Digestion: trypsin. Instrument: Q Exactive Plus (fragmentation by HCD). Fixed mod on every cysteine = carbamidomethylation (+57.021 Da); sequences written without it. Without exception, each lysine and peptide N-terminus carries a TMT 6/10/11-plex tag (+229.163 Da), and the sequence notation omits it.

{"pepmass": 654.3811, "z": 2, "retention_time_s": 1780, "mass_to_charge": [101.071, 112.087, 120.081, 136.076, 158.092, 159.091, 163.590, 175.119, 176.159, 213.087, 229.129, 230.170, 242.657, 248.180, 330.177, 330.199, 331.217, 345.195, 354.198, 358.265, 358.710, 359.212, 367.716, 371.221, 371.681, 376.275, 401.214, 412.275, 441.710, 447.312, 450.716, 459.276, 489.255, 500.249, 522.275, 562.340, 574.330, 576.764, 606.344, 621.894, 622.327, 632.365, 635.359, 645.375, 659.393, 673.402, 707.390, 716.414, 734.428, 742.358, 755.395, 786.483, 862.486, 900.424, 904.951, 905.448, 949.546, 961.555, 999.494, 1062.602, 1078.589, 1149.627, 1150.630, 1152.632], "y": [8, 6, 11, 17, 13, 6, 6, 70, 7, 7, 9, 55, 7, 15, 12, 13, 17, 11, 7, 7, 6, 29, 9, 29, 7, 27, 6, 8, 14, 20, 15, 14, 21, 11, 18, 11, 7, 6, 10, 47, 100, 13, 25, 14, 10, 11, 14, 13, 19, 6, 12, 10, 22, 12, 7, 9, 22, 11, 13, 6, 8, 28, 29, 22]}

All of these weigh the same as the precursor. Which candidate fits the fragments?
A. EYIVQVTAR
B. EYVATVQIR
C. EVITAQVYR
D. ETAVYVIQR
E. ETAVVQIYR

A, namely EYIVQVTAR. b and y ions that find a matching peak: 12 for A, 5 for B, 3 for C, 3 for D and 3 for E.

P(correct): 0.99
Annotation: 175.12 y1, 574.33 y5, 673.40 y6, 786.48 y7, 949.55 y8, 359.21 b1, 522.28 b2, 635.36 b3, 734.43 b4, 862.49 b5, 961.56 b6, 1062.60 b7, 158.09 y1-17, 229.13 y2-17, 330.18 y3-17, 716.41 b4-18, 331.22 a1, 645.38 precursor-18^2, 101.07 immonium Q, 112.09 immonium R-17, 136.08 immonium Y, 230.17 cleaved tag